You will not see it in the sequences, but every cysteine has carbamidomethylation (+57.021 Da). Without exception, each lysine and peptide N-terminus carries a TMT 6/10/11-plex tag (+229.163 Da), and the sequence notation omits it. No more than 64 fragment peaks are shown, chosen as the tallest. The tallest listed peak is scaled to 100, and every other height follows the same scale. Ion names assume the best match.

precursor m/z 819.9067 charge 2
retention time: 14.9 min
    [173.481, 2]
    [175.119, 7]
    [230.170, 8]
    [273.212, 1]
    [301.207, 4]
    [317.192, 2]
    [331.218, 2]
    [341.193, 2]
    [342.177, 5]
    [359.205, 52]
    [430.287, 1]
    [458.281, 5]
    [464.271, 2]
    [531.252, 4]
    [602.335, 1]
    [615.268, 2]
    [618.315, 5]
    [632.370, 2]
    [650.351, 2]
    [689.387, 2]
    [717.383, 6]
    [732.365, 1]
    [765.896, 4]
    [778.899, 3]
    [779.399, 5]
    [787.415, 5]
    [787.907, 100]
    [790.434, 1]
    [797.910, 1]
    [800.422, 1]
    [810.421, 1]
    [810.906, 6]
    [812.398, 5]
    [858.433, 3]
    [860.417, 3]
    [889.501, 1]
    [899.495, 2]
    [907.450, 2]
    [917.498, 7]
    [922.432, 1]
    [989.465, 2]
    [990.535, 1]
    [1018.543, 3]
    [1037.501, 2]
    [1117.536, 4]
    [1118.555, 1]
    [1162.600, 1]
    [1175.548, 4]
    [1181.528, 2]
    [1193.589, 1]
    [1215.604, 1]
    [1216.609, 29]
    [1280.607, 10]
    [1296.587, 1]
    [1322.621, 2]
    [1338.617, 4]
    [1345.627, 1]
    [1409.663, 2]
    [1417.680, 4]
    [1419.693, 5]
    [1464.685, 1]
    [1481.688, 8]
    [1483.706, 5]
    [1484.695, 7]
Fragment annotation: y1 (175.119); cleaved tag (230.170); a1 (273.212); b1 (301.207); y3 (317.192); b2 (464.271); b3 (650.351); y7 (732.365); b4 (779.399); p-18(2+) (810.906); y8 (860.417); b5 (907.450); y9 (989.465); y10 (1175.548); b8 (1193.589); b9 (1322.621); y11 (1338.617); b11 (1464.685)
Peptide: AYWEQSQAEAAR (strong)
Mods: only the fixed ones; Monoisotopic mass: 1637.8001 Da; Error: -0.7 ppm; Backbone bonds with an ion: 8 of 11; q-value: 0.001; Organism: Chlamydomonas reinhardtii; Measured neutral mass: 1637.799 Da; Residues the ladder does not order: S6-A8
Looks chimeric with: EVCVTVTM(ox)DPSR [z=2] - y3 (359.205); b2 (458.281); b3 (618.315); b4 (717.383); b6 (917.498); y8 (922.432); b7 (1018.543); y10 (1181.528); b9 (1280.607)

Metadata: The sample was taken from Chlamydomonas reinhardtii. The sample: material: extracellular vesicles from culture medium. Digestion enzyme: trypsin. Peptides were fragmented with HCD and the spectra were recorded on Orbitrap Fusion.